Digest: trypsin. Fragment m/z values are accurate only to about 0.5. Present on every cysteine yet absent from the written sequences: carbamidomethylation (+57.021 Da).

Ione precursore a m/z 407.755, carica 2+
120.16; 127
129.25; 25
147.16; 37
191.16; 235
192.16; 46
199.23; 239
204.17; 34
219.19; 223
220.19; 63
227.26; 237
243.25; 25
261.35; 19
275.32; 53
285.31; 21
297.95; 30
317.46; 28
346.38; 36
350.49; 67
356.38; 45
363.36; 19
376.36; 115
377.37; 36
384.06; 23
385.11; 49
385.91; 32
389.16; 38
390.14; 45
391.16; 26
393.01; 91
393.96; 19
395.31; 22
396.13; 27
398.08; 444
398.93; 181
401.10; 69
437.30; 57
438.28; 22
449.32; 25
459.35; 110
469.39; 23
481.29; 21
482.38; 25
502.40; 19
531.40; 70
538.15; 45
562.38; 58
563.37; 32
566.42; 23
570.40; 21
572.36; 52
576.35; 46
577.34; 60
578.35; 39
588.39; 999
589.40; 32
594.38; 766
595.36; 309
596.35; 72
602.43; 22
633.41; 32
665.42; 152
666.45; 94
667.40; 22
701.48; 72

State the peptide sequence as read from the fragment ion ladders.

With a charge of 2+, the precursor at m/z 407.755 amounts to 813.495 Da as a neutral molecule.

Reading the y ions from the C-terminus, with water plus a proton (19.018) as the start:
y1 147.16: +128.14 = K/Q
y2 204.17: +57.01 = G
y3 275.32: +71.15 = A
y5 459.35: +184.03 = perhaps A + L/I, or P + S (order unknown)
y6 588.39: +129.04 = E
y7 701.48: +113.09 = L/I
How far from the last y ion to MH+? 113.02 = L/I

b fragments, read from the N-terminus, starting with one proton (1.007):
b2 227.26: +226.25 = perhaps E + P, or L/I + L/I (order unknown)
b3 356.38: +129.12 = E
b4 469.39: +113.01 = L/I

Across the two ladders, b 469.39 to the complement of y 275.32: 70.80 = A

This spectrum was matched to LLEIAAGK, which has a computed mass of 813.496 Da. The ladders do not distinguish L from I or K from Q.

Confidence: 99%
Explained peaks:
m/z 147.16: y1
m/z 204.17: y2
m/z 275.32: y3
m/z 459.35: y5
m/z 588.39: y6
m/z 701.48: y7
m/z 227.26: b2
m/z 356.38: b3
m/z 469.39: b4
m/z 570.40: y6-H2O
m/z 199.23: a2
m/z 589.40: y6 iso1